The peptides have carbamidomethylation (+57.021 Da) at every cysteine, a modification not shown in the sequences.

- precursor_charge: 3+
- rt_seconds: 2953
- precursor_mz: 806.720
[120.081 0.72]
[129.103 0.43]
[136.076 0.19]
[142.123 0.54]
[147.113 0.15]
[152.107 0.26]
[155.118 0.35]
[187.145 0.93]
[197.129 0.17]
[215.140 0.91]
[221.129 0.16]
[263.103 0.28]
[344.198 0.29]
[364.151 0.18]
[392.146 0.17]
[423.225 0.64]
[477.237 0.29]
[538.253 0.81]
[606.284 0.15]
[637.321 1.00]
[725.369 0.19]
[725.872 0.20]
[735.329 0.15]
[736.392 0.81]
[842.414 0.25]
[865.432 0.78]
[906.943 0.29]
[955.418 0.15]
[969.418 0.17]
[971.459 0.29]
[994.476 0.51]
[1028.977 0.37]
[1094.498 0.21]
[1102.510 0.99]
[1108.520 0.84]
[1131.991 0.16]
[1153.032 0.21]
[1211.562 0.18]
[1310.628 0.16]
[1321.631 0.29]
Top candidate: LTFDEEAYKNVNQ(+0.98)EVVDFEK - 0.95
Mods: deamidation on Q13; Matched intensity: 88%; Cleavages seen: 17 of 19; Taxon: Homo sapiens
What each peak is:
  120.081 imm. F
  129.103 y(1)-H2O
  136.076 imm. Y
  147.113 y(1)
  187.145 a(2)
  197.129 b(2)-H2O
  215.140 b(2)
  263.103 int. FD
  344.198 b(3)-H2O
  364.151 int. TFD
  392.146 int. FDE
  423.225 y(3)
  477.237 b(4)
  538.253 y(4)
  606.284 b(5)
  637.321 y(5)
  725.369 y(12)^2
  725.872 y(12)^2 isotope
  735.329 b(6)
  736.392 y(6)
  842.414 y(14)^2
  865.432 y(7)
  906.943 y(15)^2
  969.418 b(8)
  971.459 y(16)^2
  994.476 y(8)
  1028.977 y(17)^2
  1102.510 y(18)^2
  1108.520 y(9)
  1153.032 y(19)^2
  1211.562 b(10)
  1310.628 b(11)
  1321.631 y(11)

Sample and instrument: The sample is from Homo sapiens. The protein sample was treated with trypsin for digestion. The method of fragmentation was HCD.